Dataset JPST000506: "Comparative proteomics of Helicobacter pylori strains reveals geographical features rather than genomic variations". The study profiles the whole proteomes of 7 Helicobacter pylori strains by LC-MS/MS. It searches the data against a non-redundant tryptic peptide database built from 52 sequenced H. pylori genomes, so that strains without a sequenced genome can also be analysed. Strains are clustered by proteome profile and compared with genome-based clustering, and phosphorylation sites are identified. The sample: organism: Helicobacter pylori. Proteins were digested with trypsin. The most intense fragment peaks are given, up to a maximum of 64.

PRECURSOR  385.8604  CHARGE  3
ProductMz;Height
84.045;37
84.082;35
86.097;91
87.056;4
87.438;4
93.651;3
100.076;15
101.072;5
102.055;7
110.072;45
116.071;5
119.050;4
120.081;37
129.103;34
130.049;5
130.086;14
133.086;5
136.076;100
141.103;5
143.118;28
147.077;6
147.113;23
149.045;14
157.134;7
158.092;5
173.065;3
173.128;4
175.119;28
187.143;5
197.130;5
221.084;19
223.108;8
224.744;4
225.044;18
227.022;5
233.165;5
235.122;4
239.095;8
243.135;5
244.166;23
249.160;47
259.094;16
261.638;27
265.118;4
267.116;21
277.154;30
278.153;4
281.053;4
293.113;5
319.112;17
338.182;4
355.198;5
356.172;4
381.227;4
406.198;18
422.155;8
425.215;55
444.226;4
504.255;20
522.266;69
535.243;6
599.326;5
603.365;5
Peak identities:
| m/z | ion |
|---|---|
| 175.119 | y1 |
| 338.182 | y2 |
| 425.215 | y3 |
| 522.266 | y4 |
| 261.638 | y4++ |
| 277.154 | b2 |
| 406.198 | b3 |
| 535.243 | b4 |
| 158.092 | y1-NH3 |
| 504.255 | y4-H2O |
| 249.160 | a2 |
| 197.130 | int VP |
| 259.094 | int EE |
| 265.118 | int YE-CO |
| 293.113 | int YE |
| 422.155 | int YEE |
| 84.045 | imm E-H2O |
| 86.097 | imm L/I |
| 102.055 | imm E |
| 136.076 | imm Y |
Best candidate: LYEEVPSYR
Conf.: near certain, 99%
Modified residues: none
Elemental formula: C53H78N12O17
Matched intensity: 55%
Bonds covered: 7 of 8
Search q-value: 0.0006
Precursor neutral mass: 1154.559 Da
Stretches of unproven order: L1-Y2